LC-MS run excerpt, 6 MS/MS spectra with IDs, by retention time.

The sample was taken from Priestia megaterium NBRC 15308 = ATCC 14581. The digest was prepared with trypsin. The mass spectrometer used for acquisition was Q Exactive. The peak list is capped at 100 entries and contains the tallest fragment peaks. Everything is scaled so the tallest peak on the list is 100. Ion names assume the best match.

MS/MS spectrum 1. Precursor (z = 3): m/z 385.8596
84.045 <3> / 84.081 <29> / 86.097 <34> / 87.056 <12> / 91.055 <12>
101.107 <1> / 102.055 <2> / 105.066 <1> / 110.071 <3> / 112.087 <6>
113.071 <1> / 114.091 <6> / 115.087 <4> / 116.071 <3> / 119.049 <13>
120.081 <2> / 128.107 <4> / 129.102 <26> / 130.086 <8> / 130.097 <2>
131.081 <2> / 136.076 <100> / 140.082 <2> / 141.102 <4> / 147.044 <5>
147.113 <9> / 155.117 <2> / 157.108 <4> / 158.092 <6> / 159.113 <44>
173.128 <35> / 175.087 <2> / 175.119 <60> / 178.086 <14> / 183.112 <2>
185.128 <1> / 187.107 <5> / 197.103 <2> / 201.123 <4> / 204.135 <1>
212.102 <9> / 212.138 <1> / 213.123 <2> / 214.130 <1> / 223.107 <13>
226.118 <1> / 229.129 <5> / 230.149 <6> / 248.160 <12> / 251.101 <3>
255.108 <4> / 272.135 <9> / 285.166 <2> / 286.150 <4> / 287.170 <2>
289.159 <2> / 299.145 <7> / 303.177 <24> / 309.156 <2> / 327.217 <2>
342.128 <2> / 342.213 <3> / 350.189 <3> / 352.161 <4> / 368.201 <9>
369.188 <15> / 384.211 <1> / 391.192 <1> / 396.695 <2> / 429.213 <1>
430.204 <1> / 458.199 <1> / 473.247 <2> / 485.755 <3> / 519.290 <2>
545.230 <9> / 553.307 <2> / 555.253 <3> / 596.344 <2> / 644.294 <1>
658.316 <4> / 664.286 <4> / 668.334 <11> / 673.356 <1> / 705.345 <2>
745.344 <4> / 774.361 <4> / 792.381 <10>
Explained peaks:
m/z 84.081: Imm-K-NH3
m/z 86.097: Imm-L/I
m/z 101.107: Imm-K
m/z 112.087: Imm-R-NH3
m/z 116.071: y(2)-NH3++
m/z 129.102: y(1)-H2O
m/z 130.086: y(1)-NH3
m/z 136.076: Imm-Y
m/z 147.113: y(1)
m/z 223.107: a(2)
m/z 230.149: y(2)-H2O
m/z 248.160: y(2)
m/z 251.101: b(2)
m/z 396.695: y(7)++
m/z 430.204: internal SADR
m/z 458.199: internal ADRD
m/z 519.290: y(4)
m/z 705.345: y(6)
m/z 774.361: y(7)-H2O
m/z 792.381: y(7)
Possible peptides:
* YSISADRDTK	99%
Matched intensity: 39%
Organism: Priestia megaterium

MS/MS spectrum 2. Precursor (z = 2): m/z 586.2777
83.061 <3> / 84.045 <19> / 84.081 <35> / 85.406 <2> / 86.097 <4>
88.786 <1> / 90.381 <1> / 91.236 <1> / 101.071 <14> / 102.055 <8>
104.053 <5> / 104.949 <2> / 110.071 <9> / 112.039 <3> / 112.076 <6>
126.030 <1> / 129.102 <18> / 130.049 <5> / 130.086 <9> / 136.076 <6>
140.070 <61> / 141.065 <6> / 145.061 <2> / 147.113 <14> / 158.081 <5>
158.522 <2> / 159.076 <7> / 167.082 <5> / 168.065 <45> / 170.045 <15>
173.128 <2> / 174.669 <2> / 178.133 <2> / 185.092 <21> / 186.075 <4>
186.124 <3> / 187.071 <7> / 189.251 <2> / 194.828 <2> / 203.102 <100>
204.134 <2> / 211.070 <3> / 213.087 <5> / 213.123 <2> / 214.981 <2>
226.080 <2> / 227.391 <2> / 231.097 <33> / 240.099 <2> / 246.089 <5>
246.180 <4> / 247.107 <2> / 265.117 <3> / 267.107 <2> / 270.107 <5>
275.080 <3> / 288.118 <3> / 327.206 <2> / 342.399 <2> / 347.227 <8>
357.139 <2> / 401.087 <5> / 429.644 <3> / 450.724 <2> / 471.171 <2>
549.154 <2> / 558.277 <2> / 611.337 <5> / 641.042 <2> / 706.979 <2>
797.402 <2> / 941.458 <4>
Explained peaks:
m/z 84.045: Imm-E-H2O
m/z 84.081: Imm-K-NH3
m/z 102.055: Imm-E
m/z 129.102: y(1)-H2O
m/z 130.086: y(1)-NH3
m/z 136.076: Imm-Y
m/z 147.113: y(1)
m/z 203.102: a(2)
m/z 213.087: b(2)-H2O
m/z 231.097: b(2)
m/z 246.180: y(2)
m/z 270.107: b(3)-H2O
m/z 288.118: b(3)
m/z 347.227: y(3)
m/z 357.139: b(4)-H2O
m/z 611.337: y(5)
m/z 797.402: y(7)
m/z 941.458: y(9)
Possible peptides:
* TEGSGETYTVK	99%
Matched intensity: 48%
Organism: Priestia megaterium

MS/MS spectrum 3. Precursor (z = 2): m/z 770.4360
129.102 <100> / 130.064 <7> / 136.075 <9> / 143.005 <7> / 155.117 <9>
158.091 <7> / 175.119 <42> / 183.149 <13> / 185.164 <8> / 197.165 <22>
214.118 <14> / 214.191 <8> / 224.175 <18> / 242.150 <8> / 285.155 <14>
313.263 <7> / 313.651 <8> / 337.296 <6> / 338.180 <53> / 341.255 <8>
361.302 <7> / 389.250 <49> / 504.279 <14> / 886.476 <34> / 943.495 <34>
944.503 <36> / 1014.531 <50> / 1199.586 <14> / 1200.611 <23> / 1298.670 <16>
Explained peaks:
m/z 158.091: y(1)-NH3
m/z 175.119: y(1)
m/z 214.118: internal VN
m/z 214.191: a(2)
m/z 224.175: b(2)-H2O
m/z 285.155: internal VNA
m/z 313.263: a(3)
m/z 341.255: b(3)
m/z 389.250: y(3)
m/z 504.279: y(4)
m/z 886.476: y(7)
m/z 943.495: y(8)
m/z 944.503: y(8) isotope
m/z 1014.531: y(9)
m/z 1298.670: y(12)
Possible peptides:
* KIVNAAGPWVDTLR	99%
Matched intensity: 54%
Organism: Priestia megaterium

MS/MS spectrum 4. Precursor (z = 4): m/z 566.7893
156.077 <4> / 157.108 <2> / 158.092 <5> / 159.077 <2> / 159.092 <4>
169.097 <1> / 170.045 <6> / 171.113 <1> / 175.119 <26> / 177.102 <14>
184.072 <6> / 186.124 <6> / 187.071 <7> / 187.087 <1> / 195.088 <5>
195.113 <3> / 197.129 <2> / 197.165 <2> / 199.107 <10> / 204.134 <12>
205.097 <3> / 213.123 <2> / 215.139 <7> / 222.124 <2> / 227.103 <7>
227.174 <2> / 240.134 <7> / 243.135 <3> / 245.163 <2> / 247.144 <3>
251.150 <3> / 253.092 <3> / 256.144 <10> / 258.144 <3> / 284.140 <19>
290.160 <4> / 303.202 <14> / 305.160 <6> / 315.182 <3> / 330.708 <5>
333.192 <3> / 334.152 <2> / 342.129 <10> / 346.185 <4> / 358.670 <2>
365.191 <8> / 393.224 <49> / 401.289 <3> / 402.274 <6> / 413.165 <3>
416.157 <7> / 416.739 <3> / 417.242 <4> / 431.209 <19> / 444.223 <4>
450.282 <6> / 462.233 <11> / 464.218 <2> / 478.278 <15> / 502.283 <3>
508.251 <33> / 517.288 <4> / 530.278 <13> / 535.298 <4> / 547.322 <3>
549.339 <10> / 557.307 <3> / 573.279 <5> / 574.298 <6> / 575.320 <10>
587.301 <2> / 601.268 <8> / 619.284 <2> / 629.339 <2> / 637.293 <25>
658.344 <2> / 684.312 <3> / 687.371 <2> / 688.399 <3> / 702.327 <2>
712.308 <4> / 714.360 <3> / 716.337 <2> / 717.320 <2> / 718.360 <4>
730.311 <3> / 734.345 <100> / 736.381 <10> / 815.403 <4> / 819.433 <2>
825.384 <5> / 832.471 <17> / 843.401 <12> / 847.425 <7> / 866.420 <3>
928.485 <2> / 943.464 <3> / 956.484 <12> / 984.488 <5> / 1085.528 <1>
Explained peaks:
m/z 157.108: y(1)-H2O
m/z 158.092: y(1)-NH3
m/z 159.077: internal EG-CO
m/z 175.119: y(1)
m/z 177.102: a(2)
m/z 186.124: internal GK
m/z 187.071: internal EG
m/z 187.087: b(2)-H2O
m/z 199.107: internal PE-CO
m/z 205.097: b(2)
m/z 215.139: internal EI-CO
m/z 227.103: internal PE
m/z 227.174: internal IL
m/z 240.134: internal KE-H2O
m/z 243.135: internal EI
m/z 251.150: internal HL
m/z 253.092: internal DH
m/z 258.144: internal KE
m/z 305.160: y(2)-NH3
m/z 315.182: b(3)-H2O
m/z 333.192: b(3)
m/z 342.129: internal PED
m/z 358.670: y(6)-H2O++
m/z 393.224: y(3)
m/z 413.165: internal PEDA
m/z 416.157: internal YDH
m/z 444.223: b(4)-H2O
m/z 462.233: b(4)
m/z 508.251: y(4)
m/z 547.322: a(5)
m/z 557.307: b(5)-H2O
m/z 575.320: b(5)
m/z 619.284: y(5)-H2O
m/z 637.293: y(5)
m/z 688.399: b(6)
m/z 716.337: y(6)-H2O
m/z 717.320: y(6)-NH3
m/z 734.345: y(6)
m/z 736.381: y(18)+++
m/z 847.425: y(7)
m/z 984.488: y(8)
Possible peptides:
* GFKEILEGKYDHLPEDAFR	99%
Matched intensity: 56%
Organism: Priestia megaterium
Likely co-fragmented peptide: HGLGIGGSGEPWFVVGK [z=3] - b(2) 195.088, y(2) 204.134, y(3) 303.202, b(4) 365.191, b(5) 478.278, b(6) 535.298, y(5) 549.339, y(7) 832.471

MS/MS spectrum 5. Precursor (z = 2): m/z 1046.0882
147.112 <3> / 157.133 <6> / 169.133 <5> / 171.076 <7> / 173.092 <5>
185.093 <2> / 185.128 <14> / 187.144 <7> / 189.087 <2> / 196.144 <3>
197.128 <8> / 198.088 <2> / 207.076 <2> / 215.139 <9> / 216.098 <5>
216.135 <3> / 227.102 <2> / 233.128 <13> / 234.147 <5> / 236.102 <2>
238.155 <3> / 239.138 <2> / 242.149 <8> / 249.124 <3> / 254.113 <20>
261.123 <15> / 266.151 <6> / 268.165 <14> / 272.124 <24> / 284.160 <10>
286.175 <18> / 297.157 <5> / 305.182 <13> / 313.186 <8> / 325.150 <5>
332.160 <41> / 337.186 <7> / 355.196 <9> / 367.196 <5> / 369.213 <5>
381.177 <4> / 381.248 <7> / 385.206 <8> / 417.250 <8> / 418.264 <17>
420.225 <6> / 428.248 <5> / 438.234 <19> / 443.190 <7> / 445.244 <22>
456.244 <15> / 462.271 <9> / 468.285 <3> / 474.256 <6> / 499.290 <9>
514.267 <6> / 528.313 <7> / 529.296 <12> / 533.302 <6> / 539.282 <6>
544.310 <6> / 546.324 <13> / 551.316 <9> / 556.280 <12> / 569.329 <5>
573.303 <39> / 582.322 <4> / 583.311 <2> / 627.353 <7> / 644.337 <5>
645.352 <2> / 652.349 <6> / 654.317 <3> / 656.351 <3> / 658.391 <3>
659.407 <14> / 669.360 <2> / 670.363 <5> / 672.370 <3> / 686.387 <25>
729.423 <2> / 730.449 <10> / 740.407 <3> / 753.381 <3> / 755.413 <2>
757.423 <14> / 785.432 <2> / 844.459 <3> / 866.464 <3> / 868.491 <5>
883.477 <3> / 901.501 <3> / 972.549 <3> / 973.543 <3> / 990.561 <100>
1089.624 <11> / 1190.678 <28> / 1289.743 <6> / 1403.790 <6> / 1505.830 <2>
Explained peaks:
m/z 147.112: y(1)
m/z 171.076: b(2)-H2O
m/z 189.087: b(2)
m/z 216.135: y(2)-H2O
m/z 234.147: y(2)
m/z 268.165: internal TIA-H2O
m/z 272.124: b(3)-H2O
m/z 286.175: internal TIA
m/z 305.182: y(3)
m/z 313.186: internal ALQ
m/z 332.160: internal PYA
m/z 385.206: b(4)-H2O
m/z 418.264: y(4)
m/z 428.248: internal LTNV
m/z 445.244: internal PYAL
m/z 456.244: b(5)-H2O
m/z 474.256: b(5)
m/z 528.313: y(5)-H2O
m/z 529.296: y(5)-NH3
m/z 546.324: y(5)
m/z 569.329: b(6)-H2O
m/z 573.303: internal PYALQ
m/z 659.407: y(6)
m/z 686.387: internal PYALQI
m/z 730.449: y(7)
m/z 883.477: b(9)-H2O
m/z 901.501: b(9)
m/z 972.549: y(9)-H2O
m/z 973.543: y(9)-NH3
m/z 990.561: y(9)
m/z 1089.624: y(10)
m/z 1190.678: y(11)
m/z 1289.743: y(12)
m/z 1403.790: y(13)
Possible peptides:
* TSTIALTNVTVPYALQIASK	99%
Matched intensity: 56%
Organism: Priestia megaterium

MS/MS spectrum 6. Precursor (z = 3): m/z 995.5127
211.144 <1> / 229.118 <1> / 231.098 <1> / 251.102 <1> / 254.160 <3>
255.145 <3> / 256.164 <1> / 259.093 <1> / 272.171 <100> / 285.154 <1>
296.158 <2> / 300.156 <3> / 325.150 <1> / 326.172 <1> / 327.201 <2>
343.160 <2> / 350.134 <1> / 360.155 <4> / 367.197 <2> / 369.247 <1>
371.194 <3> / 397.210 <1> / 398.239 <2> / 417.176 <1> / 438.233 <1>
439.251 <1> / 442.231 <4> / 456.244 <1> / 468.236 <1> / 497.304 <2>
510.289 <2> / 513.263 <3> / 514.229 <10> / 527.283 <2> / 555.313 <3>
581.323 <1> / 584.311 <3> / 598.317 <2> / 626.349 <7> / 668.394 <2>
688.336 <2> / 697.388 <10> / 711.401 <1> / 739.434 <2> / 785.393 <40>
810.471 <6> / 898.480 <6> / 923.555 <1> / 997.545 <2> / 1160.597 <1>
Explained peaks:
m/z 211.144: internal IP
m/z 229.118: internal VE
m/z 231.098: internal TE
m/z 254.160: y(2)-H2O
m/z 255.145: y(2)-NH3
m/z 256.164: internal AIA
m/z 259.093: internal EE
m/z 272.171: y(2)
m/z 300.156: internal AVE
m/z 327.201: internal AIAA
m/z 350.134: internal ADY
m/z 360.155: internal PFD
m/z 369.247: internal IAAL
m/z 371.194: b(4)
m/z 417.176: internal GPFD
m/z 442.231: b(5)
m/z 514.229: internal PGPFD
m/z 555.313: b(6)
m/z 626.349: b(7)
m/z 688.336: y(6)
m/z 697.388: b(8)
m/z 785.393: y(7)
m/z 810.471: b(9)
m/z 898.480: y(8)
m/z 923.555: b(10)
m/z 997.545: y(9)
Possible peptides:
* AAVEAIAALITEEELNADYVIPGPFDPR	90%
Matched intensity: 85%
Organism: Priestia megaterium